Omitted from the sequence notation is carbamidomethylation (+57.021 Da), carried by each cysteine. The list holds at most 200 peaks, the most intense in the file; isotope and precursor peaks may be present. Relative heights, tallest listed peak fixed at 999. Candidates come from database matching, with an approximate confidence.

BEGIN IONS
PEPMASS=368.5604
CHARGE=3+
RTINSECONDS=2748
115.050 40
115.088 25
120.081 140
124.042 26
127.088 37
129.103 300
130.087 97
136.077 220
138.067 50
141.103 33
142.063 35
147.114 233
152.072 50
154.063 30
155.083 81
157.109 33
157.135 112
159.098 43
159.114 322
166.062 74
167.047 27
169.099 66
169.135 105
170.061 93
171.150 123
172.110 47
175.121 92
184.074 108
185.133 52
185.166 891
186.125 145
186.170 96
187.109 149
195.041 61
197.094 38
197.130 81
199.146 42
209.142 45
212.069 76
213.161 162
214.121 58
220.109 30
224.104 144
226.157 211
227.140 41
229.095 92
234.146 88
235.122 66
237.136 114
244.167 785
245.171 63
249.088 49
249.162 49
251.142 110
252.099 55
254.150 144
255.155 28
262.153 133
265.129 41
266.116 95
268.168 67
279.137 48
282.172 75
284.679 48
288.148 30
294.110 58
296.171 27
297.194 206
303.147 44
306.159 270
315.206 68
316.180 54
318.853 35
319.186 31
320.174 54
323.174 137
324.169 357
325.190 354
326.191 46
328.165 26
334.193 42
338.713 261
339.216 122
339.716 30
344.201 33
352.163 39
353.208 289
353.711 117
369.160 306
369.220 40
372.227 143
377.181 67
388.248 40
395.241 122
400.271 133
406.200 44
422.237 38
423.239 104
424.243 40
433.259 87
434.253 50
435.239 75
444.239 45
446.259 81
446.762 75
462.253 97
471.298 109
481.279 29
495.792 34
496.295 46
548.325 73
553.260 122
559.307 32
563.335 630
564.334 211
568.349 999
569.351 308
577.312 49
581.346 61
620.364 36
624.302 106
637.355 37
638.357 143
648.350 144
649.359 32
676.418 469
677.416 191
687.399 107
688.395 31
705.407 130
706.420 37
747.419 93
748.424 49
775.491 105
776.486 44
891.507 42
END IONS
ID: IVSVHPVGAPK
Probability correct: 0.99
Elemental formula: C51H86N14O13; Theoretical neutral mass: 1102.6499 Da; Precursor error: +8.6 ppm; Explained intensity: 44%; Cleavages seen: 9 of 10; Measured neutral mass: 1102.659 Da; Stretches of unproven order: S3-V4
Annotated peaks:
129.103  y1-H2O
130.087  y1-NH3
147.114  y1
185.166  a2
186.170  a2 isotope
213.161  b2
226.157  y2-H2O
227.140  y2-NH3
244.167  y2
245.171  y2 isotope
254.150  internal PVG
255.155  internal PVG isotope
284.679  y6^2
297.194  y3-H2O
306.159  internal SVH-H2O
315.206  y3
324.169  internal SVH
325.190  internal PVGA
326.191  internal PVGA isotope
353.208  y7^2
353.711  y7^2 isotope
372.227  y4
395.241  b8^2
423.239  internal VSVH
424.243  internal VSVH isotope
433.259  internal VHPV
446.259  y9^2
446.762  y9^2 isotope
471.298  y5
495.792  y10^2
568.349  y6
569.351  y6 isotope
705.407  y7
891.507  y9
Probably mixed in: NNVVLYRPK/3 at m/z 368.22, with b2 229.095, b3 328.165, y3 400.271, y4 563.335, y5 676.418, y6 775.491

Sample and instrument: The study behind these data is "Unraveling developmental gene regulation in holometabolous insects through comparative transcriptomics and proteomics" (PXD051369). Organism: Bombyx mori. The sample: material: whole animal; time: egg, freshly laid (white); stage: egg. Proteins were cut into peptides with trypsin. Fragment spectra were generated by HCD and measured on Orbitrap Exploris 480.